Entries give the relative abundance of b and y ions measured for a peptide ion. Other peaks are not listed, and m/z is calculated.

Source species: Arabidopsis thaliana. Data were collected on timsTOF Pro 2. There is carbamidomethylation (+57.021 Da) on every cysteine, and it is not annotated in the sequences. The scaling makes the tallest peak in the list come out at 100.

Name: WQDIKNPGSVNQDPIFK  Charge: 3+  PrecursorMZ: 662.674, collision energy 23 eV
{658.336, 100} = y12^2|{920.455, 75} = b16^2|{601.314, 70} = y11^2|{836.439, 53} = y15^2
{470.238, 49} = b8^2|{1047.547, 46} = y9|{619.345, 43} = y5|{722.383, 41} = y13^2
{747.404, 40} = y6|{504.318, 35} = y4|{785.394, 34} = b6|{900.468, 33} = y16^2
{671.351, 30} = b5|{861.446, 22} = y7|{960.515, 10} = y8

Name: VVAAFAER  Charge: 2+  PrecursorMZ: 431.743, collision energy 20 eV
{664.341, 100} = y6|{270.181, 78} = b3|{375.199, 76} = y3|{593.304, 56} = y5
{522.267, 53} = y4|{763.410, 46} = y7

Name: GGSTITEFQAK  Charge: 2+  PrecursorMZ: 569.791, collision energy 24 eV
{836.451, 100} = y7|{723.367, 94} = y6|{493.277, 93} = y4|{303.130, 85} = b4
{346.208, 62} = y3|{517.262, 55} = b6|{622.320, 55} = y5|{416.214, 46} = b5
{992.468, 45} = b10|{921.431, 41} = b9|{937.499, 27} = y8|{646.304, 6} = b7

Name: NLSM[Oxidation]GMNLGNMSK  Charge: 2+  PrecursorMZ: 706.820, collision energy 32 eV
{536.250, 100} = y5|{763.377, 77} = y7|{1098.474, 63} = y10|{951.439, 54} = y9
{894.417, 50} = y8|{234.145, 49} = y2|{1185.506, 47} = y11|{764.307, 41} = b7
{649.334, 37} = y6|{365.185, 36} = y3|{519.223, 29} = b5|{877.391, 28} = b8
{228.134, 24} = b2|{479.228, 22} = y4|{934.412, 20} = b9|{650.264, 15} = b6
{462.202, 13} = b4|{315.166, 12} = b3|{1048.455, 11} = b10|{1266.528, 9} = b12
{1179.495, 7} = b11

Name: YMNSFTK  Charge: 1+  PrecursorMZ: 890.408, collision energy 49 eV
{395.229, 100} = y3|{482.261, 68} = y4|{596.304, 65} = y5|{643.254, 59} = b5
{727.344, 55} = y6|{295.111, 51} = b2|{744.302, 40} = b6|{248.160, 36} = y2
{496.186, 26} = b4

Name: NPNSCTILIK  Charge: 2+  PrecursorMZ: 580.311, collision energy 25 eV
{212.103, 100} = b2|{587.413, 49} = y5|{747.443, 39} = y6|{948.518, 24} = y8
{834.475, 21} = y7

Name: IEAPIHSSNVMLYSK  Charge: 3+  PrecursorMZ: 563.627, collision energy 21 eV
{688.356, 100} = y12^2|{723.874, 89} = y13^2|{583.287, 88} = y10^2|{788.395, 53} = y14^2
{243.134, 52} = b2|{641.333, 47} = y5|{510.292, 35} = y4

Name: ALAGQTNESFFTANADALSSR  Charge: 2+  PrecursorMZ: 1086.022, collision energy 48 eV
{349.183, 100} = y3|{648.331, 83} = y6|{656.336, 76} = b7|{833.411, 65} = y8
{533.304, 64} = y5|{904.448, 60} = y9|{1152.564, 58} = y11|{719.368, 47} = y7
{542.293, 47} = b6|{1005.496, 44} = y10|{1267.595, 40} = b12|{313.187, 35} = b4